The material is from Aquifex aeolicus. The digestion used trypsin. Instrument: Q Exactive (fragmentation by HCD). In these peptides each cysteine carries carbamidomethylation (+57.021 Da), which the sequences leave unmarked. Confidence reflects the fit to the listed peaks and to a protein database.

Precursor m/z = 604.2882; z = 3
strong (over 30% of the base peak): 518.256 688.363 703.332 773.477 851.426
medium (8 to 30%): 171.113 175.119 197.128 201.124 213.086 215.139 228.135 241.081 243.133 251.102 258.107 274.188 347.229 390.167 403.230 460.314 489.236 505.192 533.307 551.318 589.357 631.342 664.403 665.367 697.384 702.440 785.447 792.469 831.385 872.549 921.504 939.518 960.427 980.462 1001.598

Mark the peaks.
171.113: internal-GL | 175.119: y1 | 213.086: b2 | 228.135: internal-VQ | 258.107: internal-QE | 274.188: y2 | 390.167: internal-PYE | 403.230: y3 | 489.236: internal-PYEV | 505.192: b4 | 518.256: y4 | 631.342: y5 | 688.363: y6 | 703.332: b6 | 831.385: b7 | 851.426: y7 | 960.427: b8 | 980.462: y8

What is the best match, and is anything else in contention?
  DPYEVVQEYGLDEVR (confidence 0.99)

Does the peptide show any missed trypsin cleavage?
No.

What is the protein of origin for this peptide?
Methionine--tRNA ligase (metG, O67298), residues 305 to 319.

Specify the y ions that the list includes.
y1, y2, y3, y4, y5, y6, y7 and y8.